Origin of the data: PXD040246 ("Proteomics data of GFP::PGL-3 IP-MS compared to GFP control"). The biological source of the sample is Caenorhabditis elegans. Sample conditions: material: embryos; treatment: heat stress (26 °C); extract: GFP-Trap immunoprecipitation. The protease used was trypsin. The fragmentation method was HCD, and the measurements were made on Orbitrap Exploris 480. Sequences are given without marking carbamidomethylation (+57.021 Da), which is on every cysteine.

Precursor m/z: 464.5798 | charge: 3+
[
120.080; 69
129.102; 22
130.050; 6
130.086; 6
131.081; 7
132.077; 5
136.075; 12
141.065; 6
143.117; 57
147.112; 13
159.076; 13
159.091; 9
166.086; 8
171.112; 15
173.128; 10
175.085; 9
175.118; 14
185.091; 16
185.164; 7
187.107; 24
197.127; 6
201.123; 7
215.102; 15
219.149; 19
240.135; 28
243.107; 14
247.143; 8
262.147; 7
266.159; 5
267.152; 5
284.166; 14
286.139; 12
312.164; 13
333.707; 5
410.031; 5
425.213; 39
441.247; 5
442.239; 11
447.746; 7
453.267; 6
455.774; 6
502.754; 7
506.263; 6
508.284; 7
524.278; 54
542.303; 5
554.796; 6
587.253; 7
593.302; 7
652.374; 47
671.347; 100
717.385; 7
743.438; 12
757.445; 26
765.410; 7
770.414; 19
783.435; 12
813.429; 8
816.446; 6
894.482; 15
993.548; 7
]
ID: (ac)-AAVDVNQPITGHK, probability 99%
Mods: acetylation on the N-terminus
Elemental formula: C60H98N18O20
Mass error: -2.1 ppm
Matched intensity: 22%
Backbone bonds with an ion: 7 of 12
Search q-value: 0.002
Protein match: V-type proton ATPase subunit B 1 (vha-12, Q19626)
Protein positions: 2-14
Taxon: Caenorhabditis elegans
Precursor neutral mass: 1390.718 Da
Residues the ladder does not order: A1-A2, N6-Q7, P8-I9, T10-H12
Fragment ions: 129.10 is y1-H2O | 130.09 is y1-NH3 | 147.11 is y1 | 185.09 is b2 | 266.16 is y2-H2O | 284.17 is b3 | 425.21 is y4-NH3 | 442.24 is y4 | 447.75 is y8++ | 554.80 is y10++ | 652.37 is y6 | 894.48 is y8 | 993.55 is y9